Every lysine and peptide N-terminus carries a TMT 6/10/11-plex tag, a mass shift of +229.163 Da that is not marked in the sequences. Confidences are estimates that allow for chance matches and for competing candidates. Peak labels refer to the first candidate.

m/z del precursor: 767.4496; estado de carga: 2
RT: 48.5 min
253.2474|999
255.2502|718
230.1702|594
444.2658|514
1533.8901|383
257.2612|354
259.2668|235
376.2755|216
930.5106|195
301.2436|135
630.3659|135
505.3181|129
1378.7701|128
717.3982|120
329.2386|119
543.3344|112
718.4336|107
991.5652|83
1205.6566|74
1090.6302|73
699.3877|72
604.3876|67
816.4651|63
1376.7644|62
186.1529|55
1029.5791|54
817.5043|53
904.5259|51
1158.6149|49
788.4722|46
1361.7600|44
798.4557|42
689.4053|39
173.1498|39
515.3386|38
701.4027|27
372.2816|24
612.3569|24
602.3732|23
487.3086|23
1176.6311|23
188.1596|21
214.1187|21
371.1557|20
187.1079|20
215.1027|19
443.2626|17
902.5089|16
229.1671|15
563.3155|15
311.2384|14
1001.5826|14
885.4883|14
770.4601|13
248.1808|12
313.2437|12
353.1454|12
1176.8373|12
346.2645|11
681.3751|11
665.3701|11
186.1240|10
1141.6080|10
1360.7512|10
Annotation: 376.2755 (y1), 505.3181 (y2), 604.3876 (y3), 718.4336 (y4), 817.5043 (y5), 904.5259 (y6), 991.5652 (y7), 1090.6302 (y8), 1205.6566 (y9), 329.2386 (b1), 444.2658 (b2), 543.3344 (b3), 630.3659 (b4), 717.3982 (b5), 816.4651 (b6), 930.5106 (b7), 1029.5791 (b8), 1158.6149 (b9), 487.3086 (y2-H2O), 701.4027 (y4-NH3), 612.3569 (b4-H2O), 699.3877 (b5-H2O), 798.4557 (b6-H2O), 301.2436 (a1), 515.3386 (a3), 602.3732 (a4), 689.4053 (a5), 788.4722 (a6), 902.5089 (a7), 1001.5826 (a8), 1533.8901 (prec), 230.1702 (whole tag)
Rank 1: VDVSSVNVEK
Probability: 99%
Error: +2.0 ppm; From protein: 60S ribosomal protein L6 (KIW84_052090, A0A9D4WR70); Residues: 154-163; Observed mass: 1532.885 Da; Residues whose order the peaks leave open: none

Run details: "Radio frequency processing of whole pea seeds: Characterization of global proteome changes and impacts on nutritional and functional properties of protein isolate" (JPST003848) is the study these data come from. Sample from Lathyrus oleraceus subsp. oleraceus. Recorded for this sample: material: seed protein isolate. Peptides were generated by digestion with trypsin. What were the spectra measured on? Q Exactive.